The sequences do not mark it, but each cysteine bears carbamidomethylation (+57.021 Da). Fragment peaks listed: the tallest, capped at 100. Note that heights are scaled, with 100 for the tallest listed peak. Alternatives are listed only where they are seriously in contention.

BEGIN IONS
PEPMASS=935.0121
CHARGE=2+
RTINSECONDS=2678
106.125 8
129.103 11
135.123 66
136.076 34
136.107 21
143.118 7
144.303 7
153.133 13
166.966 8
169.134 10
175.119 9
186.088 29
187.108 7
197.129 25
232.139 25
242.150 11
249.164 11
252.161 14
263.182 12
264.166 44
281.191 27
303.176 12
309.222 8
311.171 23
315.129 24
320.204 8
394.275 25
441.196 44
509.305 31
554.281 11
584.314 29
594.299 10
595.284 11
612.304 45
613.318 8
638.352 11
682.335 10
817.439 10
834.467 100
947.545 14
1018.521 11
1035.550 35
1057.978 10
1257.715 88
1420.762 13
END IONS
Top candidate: K[Label:13C(6)]NAEYPVNLPVEDIQK[Label:13C(6)] - 0.99
Modifications: a heavy SILAC label on K1 and a heavy SILAC label on K16
Formula: C71[13C]12H133N21O27
Precursor mass error: +0.8 ppm
Bond coverage: 11 of 15
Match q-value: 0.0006
Organism: Mus musculus
Precursor neutral mass: 1868.010 Da
Labelled peaks: y(1)-H2O 135.123; Imm-Y 136.076; y(1)-NH3 136.107; y(1) 153.133; internal PV-CO 169.134; internal NA 186.088; internal PV 197.129; b(2)-NH3 232.139; internal IQ 242.150; b(2) 249.164; y(2)-H2O 263.182; y(2)-NH3 264.166; y(2) 281.191; b(3)-NH3 303.176; internal PVN 311.171; internal NAE 315.129; b(3) 320.204; y(3) 394.275; internal PVED 441.196; y(4) 509.305; internal PVEDI 554.281; a(5) 584.314; b(5)-H2O 594.299; b(5)-NH3 595.284; b(5) 612.304; y(5) 638.352; y(7)-NH3 817.439; y(7) 834.467; y(8) 947.545; b(9)-NH3 1018.521; b(9) 1035.550; y(11) 1257.715; y(12) 1420.762

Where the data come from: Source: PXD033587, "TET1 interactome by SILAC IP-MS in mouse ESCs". The sample was sourced from Mus musculus. The sample: material: embryonic stem cells; silac mix: Tet1 FLAG IP (light) vs empty vector IP (heavy). The digestion used trypsin. Instrument = LTQ Orbitrap Velos; fragmentation = HCD.